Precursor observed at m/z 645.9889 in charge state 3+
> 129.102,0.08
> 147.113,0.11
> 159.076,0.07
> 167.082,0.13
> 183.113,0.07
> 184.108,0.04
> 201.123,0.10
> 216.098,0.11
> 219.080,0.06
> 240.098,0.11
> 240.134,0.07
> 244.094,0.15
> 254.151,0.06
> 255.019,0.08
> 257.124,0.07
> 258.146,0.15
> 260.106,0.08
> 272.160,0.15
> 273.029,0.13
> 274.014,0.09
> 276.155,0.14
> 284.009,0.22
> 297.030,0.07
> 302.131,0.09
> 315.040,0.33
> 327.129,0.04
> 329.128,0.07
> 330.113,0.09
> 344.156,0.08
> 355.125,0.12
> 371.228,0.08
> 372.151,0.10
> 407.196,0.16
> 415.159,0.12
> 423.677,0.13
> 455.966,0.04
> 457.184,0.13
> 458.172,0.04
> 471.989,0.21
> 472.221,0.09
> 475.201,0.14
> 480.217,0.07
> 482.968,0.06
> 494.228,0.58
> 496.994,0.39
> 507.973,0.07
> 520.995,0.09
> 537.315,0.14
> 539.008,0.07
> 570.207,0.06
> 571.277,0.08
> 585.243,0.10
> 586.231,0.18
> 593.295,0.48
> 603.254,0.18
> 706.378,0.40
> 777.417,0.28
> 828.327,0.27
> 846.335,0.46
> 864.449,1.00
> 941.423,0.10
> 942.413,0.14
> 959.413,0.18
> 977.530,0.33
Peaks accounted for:
ion	m/z
y1-H2O+	129.102
y1+	147.113
internal SA	159.076
internal LS-H2O	183.113
internal LS	201.123
internal SQ	216.098
internal MS	219.080
internal QD	244.094
internal LSA-H2O	254.151
internal QQ	257.124
y2-H2O+	258.146
b2+	260.106
internal LSA	272.160
y2+	276.155
b3-H2O+	329.128
b3-NH3+	330.113
internal SQQ	344.156
internal SALV	371.228
internal QQD	372.151
y3+	407.196
b4-H2O+	457.184
b4-NH3+	458.172
b4+	475.201
y4+	494.228
b5-H2O+	585.243
b5-NH3+	586.231
y5+	593.295
b5+	603.254
y6+	706.378
y7+	777.417
b7-H2O+	828.327
b7+	846.335
y8+	864.449
b8-H2O+	941.423
b8+	959.413
y9+	977.530
Matches:
1) QMSQQQDLLSALVSMEK 99%
Chemical formula: C80H138N22O29S2
Mass error: +0.4 ppm
Matched intensity: 68%
Bonds covered: 13 of 16
Order not fixed by the main ion series: Q1-M2, S3-Q4, Q6-D7

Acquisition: The sample derives from Homo sapiens. Proteins were digested with trypsin. Ion dissociation was performed by HCD.